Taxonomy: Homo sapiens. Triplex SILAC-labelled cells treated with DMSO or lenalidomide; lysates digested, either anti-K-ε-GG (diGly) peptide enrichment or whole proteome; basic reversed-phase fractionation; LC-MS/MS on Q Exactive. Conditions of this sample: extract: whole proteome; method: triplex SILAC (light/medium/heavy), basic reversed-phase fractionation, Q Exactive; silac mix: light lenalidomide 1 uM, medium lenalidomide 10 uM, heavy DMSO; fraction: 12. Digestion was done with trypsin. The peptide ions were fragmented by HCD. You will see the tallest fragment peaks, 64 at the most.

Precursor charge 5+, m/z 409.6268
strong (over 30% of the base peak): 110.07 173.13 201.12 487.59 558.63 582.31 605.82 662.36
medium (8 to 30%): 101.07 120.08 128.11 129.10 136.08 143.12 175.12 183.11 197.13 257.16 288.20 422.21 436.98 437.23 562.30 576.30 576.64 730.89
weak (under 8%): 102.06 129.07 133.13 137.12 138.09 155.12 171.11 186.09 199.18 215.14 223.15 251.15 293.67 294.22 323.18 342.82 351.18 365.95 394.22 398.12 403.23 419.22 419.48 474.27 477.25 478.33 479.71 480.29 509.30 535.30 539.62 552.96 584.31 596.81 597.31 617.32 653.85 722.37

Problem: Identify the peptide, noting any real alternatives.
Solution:
  VTVAGGVHISGLHTESAPRR, probability 99%

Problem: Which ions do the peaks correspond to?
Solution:
* 101.07 = AG-CO internal
* 102.06 = immonium E
* 110.07 = immonium H
* 129.07 = AG internal
* 143.12 = VA-CO internal
* 171.11 = VA internal
* 173.13 = a2
* 175.12 = y1
* 183.11 = b2-H2O
* 186.09 = AGG internal
* 201.12 = b2
* 223.15 = HI-CO internal
* 251.15 = HI internal
* 293.67 = y5++
* 351.18 = GGVH internal
* 477.25 = y8++
* 487.59 = y13+++
* 539.62 = b17+++
* 558.63 = y16+++
* 562.30 = y10++
* 582.31 = y17+++
* 596.81 = y11-H2O++
* 597.31 = y11-H2O++ M+1
* 605.82 = y11++
* 653.85 = y12-NH3++
* 662.36 = y12++
* 722.37 = y13-NH3++
* 730.89 = y13++

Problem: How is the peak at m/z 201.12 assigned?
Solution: That's b2 at m/z 201.12, in other words the first 2 residues (VT), charge 1+.

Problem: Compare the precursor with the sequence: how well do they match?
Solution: Error +0.1 ppm vs. calculated m/z 409.6268.

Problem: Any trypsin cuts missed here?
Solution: After R19; 1 in total.

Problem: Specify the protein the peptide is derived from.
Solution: Fatty acid synthase (FASN, P49327), residues 1086 to 1105.